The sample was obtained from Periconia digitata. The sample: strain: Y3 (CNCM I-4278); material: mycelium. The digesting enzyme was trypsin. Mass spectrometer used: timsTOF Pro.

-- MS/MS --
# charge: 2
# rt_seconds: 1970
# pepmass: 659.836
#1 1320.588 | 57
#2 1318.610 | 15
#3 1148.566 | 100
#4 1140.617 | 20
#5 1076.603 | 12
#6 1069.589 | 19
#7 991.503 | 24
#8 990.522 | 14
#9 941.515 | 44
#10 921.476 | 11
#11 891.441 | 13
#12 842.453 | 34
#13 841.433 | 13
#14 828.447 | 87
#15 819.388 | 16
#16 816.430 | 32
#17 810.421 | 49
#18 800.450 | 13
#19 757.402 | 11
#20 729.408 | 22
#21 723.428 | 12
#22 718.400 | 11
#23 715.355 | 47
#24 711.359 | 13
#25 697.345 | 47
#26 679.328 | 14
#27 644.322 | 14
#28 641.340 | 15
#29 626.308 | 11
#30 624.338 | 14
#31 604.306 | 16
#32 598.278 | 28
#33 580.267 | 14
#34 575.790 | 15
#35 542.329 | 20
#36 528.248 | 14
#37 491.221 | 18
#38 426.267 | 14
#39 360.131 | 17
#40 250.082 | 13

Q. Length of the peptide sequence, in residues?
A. The peptide has 13 residues.

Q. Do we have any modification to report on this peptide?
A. Yes. The peptide carries the following: carbamidomethylation on C13.

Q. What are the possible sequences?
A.
1. VSIEAGSALIQAC[Carbamidomethyl] (high, 99%)

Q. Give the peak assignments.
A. y2+ at 250.08, y3-H2O+ at 360.13, internal-ALIQ at 426.27, y4+ at 491.22, y5+ at 604.31, b7-H2O+ at 626.31, b7+ at 644.32, b8-H2O+ at 697.35, b8+ at 715.36, b9-H2O+ at 810.42, y8+ at 819.39, b9+ at 828.45, b10+ at 941.52, b11+ at 1069.59, b12+ at 1140.62

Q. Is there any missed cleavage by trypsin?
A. Zero.